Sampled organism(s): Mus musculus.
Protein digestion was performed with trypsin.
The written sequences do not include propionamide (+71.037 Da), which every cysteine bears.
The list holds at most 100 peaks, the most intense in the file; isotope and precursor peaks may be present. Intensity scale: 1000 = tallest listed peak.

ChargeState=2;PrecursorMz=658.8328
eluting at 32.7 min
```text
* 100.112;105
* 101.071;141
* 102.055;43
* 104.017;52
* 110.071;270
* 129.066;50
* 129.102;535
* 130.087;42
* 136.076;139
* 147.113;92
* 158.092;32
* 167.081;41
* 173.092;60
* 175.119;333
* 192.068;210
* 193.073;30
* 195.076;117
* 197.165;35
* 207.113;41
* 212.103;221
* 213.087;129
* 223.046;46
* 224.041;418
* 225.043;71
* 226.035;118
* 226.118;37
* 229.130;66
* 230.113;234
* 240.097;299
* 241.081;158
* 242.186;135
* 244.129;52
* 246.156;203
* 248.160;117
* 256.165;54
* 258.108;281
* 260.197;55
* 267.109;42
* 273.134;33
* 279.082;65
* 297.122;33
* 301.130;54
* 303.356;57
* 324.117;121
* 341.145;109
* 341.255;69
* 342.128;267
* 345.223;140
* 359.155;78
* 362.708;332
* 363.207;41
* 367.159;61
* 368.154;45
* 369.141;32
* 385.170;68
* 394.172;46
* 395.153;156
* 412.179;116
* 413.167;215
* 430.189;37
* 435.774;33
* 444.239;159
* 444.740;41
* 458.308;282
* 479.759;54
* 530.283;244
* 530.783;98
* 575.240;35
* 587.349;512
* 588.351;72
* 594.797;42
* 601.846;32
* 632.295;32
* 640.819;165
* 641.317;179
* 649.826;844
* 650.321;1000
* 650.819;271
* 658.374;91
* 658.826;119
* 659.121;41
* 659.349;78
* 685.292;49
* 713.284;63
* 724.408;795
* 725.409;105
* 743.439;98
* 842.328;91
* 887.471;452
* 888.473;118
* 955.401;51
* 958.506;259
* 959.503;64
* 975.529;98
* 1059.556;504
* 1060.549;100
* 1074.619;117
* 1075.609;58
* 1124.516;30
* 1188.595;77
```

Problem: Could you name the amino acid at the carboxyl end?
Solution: R, arginine.

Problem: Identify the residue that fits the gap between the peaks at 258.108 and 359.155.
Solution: The difference is 101.047, which corresponds to threonine (T), residue mass 101.048.

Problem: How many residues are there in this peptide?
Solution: The peptide has 11 residues.

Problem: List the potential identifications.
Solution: QETAYHELVAR [very strong]

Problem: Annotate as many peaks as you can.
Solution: y1 (175.12) | y2 (246.16) | y3 (345.22) | y4 (458.31) | y5 (587.35) | y6 (724.41) | y6^2+ (362.71) | y7 (887.47) | y7^2+ (444.24) | y8 (958.51) | y8^2+ (479.76) | y9 (1059.56) | y9^2+ (530.28) | y10 (1188.60) | y10^2+ (594.80) | b2 (258.11) | b3 (359.16) | b4 (430.19) | y1-NH3 (158.09) | y2-NH3 (229.13) | b2-H2O (240.10) | b2-NH3 (241.08) | b3-H2O (341.15) | b3-NH3 (342.13) | b4-H2O (412.18) | b4-NH3 (413.17) | b5-H2O (575.24) | b6-NH3 (713.28) | b7-NH3 (842.33) | a1 (101.07) | a2 (230.11) | precursor-H2O^2+ (649.83) | precursor-NH3^2+ (650.32) | internal TA (173.09) | internal HE (267.11) | internal YH-CO (273.13) | internal YH (301.13) | immonium E (102.06) | immonium H (110.07) | immonium Y (136.08) | y6^2+ isotope (363.21) | y7^2+ isotope (444.74) | y9^2+ isotope (530.78) | y5 isotope (588.35) | precursor-NH3^2+ isotope (650.82) | y6 isotope (725.41) | y7 isotope (888.47) | y8 isotope (959.50)

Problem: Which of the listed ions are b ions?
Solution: b2, b3 and b4.